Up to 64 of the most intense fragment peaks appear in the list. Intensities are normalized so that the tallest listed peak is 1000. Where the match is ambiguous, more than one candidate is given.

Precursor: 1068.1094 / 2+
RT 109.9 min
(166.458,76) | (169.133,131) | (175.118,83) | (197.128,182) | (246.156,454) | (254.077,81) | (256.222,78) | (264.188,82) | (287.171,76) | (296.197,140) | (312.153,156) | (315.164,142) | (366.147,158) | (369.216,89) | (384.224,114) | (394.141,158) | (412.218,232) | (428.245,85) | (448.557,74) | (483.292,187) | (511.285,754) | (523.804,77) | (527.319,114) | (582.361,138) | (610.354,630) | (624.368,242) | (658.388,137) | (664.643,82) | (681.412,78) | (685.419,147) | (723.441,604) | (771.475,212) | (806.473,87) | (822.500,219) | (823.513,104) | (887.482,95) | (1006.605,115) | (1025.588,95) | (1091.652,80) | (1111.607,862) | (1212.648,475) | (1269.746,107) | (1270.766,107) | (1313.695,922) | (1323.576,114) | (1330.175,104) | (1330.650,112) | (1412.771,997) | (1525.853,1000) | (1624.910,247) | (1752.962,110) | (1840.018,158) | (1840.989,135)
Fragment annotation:
1525.853 → y14
1412.771 → y13
1313.695 → y12
1111.607 → y10
511.285 → b6
610.354 → b7
723.441 → b8
1212.648 → y11
246.156 → y2
1624.910 → y15
412.218 → PVSGA internal
822.500 → b9
771.475 → y7
483.292 → a6
197.128 → b2
1840.018 → y18
315.164 → VSGA internal
296.197 → b3
582.361 → a7
658.388 → y6
169.133 → a2
1006.605 → b11-H2O
1752.962 → y17
175.118 → y1
Matches:
1) VPVSGAVIVTTPQDIALLDAR (prob. 99%)
PTMs: none
Precursor mass error: +2.1 ppm
Protein: Iron-sulfur cluster carrier protein (apbC, A0A9E4U238)
Location: 229-249

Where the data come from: Sample conditions: organism: Loripes orbiculatus with symbionts (Candidatus Thiodiazotropha taylori, Shewanella sp.); material: gill tissue; setting: intertidal seagrass sediment. Enzyme used for proteolysis: trypsin. Mass spectrometer Q Exactive HF, fragmentation HCD.